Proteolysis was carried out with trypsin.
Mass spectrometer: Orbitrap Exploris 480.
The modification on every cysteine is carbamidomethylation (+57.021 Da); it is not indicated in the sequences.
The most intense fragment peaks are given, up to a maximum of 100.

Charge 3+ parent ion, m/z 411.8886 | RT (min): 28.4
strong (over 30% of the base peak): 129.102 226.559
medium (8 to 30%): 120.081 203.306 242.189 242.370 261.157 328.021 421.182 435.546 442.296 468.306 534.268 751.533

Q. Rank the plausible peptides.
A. KLTVEELCNK - confident

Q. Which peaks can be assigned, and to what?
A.
ion	m/z
y1-H2O	129.102
y3	421.182
y2	261.157
b4	442.296
y4	534.268
b2	242.189

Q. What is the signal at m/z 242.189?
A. The m/z 242.189 peak is b2, meaning the first 2 residues (KL), charge 1+.